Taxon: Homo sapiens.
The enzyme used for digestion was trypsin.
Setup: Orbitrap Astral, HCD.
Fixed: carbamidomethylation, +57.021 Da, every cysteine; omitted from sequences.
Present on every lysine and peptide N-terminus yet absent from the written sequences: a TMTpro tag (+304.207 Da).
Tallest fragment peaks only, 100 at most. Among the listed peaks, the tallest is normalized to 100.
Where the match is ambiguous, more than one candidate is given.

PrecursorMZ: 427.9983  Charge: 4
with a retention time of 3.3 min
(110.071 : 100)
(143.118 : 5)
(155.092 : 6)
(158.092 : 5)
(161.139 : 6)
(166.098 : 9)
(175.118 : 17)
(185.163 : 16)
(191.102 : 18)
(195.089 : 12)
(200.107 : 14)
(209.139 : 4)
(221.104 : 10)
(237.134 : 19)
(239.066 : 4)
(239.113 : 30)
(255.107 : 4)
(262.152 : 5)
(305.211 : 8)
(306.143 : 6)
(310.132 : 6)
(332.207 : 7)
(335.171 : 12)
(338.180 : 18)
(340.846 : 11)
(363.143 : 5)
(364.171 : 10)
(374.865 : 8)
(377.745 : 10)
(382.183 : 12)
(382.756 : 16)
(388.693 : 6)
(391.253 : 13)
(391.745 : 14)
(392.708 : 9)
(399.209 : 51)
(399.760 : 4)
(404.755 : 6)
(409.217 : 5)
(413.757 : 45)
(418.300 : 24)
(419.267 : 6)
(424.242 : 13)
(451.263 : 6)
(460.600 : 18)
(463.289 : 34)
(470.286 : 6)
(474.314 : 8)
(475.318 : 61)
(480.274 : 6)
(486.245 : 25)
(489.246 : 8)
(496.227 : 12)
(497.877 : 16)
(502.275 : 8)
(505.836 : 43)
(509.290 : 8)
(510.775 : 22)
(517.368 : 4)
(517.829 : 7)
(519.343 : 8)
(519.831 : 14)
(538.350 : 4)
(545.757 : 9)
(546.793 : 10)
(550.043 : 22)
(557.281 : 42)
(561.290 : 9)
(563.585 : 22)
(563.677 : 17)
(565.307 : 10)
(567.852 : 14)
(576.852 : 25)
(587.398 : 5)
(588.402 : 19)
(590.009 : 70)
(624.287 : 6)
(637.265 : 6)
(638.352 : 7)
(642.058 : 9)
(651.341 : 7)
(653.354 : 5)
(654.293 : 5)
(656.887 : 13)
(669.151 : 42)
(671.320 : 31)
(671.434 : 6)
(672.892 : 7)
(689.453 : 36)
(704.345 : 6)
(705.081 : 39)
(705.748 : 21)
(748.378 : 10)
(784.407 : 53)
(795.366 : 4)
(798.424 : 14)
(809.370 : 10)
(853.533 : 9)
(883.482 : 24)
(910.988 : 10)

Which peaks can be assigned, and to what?
175.118 -> y1, 262.152 -> y2, 399.209 -> y3, 200.107 -> y3(2+), 486.245 -> y4, 557.281 -> y5, 671.320 -> y6, 784.407 -> y7, 392.708 -> y7(2+), 883.482 -> y8, 510.775 -> y9(2+), 340.846 -> y9(3+), 561.290 -> y10(2+), 418.300 -> b1, 475.318 -> b2, 588.402 -> b3, 689.453 -> b4, 413.757 -> b5(2+), 463.289 -> b6(2+), 519.831 -> b7(2+), 576.852 -> b8(2+), 158.092 -> y1-NH3, 382.183 -> y3-NH3, 191.102 -> y3-H2O(2+), 654.293 -> y6-NH3, 671.434 -> b4-H2O, 404.755 -> b5-H2O(2+), 567.852 -> b8-H2O(2+), 209.139 -> int(HV-CO), 221.104 -> int(TH-H2O), 237.134 -> int(HV), 239.113 -> int(TH), 338.180 -> int(THV), 409.217 -> int(GITH), 451.263 -> int(ITHV), 110.071 -> imm. H, 305.211 -> whole tag

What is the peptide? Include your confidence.
LGITHVLNASHSR (99%)

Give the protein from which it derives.
Dual specificity protein phosphatase 26 (DUSP26, Q9BV47), residues 86 to 98.